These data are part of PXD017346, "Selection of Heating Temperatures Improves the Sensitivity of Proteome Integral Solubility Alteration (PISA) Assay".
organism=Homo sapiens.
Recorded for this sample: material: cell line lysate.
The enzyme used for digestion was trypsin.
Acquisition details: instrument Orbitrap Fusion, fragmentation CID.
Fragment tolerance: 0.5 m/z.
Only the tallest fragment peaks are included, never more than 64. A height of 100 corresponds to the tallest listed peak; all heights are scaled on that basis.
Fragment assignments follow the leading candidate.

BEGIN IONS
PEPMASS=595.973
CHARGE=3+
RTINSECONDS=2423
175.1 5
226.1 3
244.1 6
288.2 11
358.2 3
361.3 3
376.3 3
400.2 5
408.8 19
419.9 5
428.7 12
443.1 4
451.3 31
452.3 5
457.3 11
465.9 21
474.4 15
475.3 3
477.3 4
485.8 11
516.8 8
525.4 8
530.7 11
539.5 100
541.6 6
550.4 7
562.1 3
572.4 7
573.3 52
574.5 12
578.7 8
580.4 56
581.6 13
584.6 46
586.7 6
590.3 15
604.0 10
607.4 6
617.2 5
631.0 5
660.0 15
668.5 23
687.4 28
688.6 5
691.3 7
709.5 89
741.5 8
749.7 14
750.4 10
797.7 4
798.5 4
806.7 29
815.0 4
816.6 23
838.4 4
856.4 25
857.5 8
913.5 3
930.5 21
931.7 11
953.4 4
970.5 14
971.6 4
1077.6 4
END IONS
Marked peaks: [(539.5, "b7 2+"), (709.5, "y5"), (580.4, "y4"), (573.3, "b3"), (451.3, "y3"), (806.7, "b11 2+"), (687.4, "b4"), (856.4, "y6"), (668.5, "b9 2+"), (930.5, "b6"), (465.9, "b6 2+"), (408.8, "b5 2+"), (590.3, "parent-H2O 3+"), (474.4, "b2"), (749.7, "b10 2+"), (970.5, "y7"), (428.7, "y6 2+"), (574.5, "b3 isotope"), (485.8, "y7 2+"), (288.2, "y2"), (604.0, "b8 2+"), (857.5, "y6 isotope"), (691.3, "y5-H2O"), (550.4, "y8 2+"), (607.4, "y9 2+"), (452.3, "y3 isotope"), (419.9, "y6-H2O 2+"), (175.1, "y1"), (953.4, "y7-NH3"), (1077.6, "b7"), (971.6, "y7 isotope"), (913.5, "b6-NH3"), (361.3, "b1"), (475.3, "b2 isotope")]
What it could be:
1. [TMT6plex]-MLVNENFEEYLR - 99%
Calculated mass: 1784.8970 Da; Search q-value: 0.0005; Protein: Retinol-binding protein 1 (RBP1, P09455); Taxon: Homo sapiens; Measured neutral mass: 1784.897 Da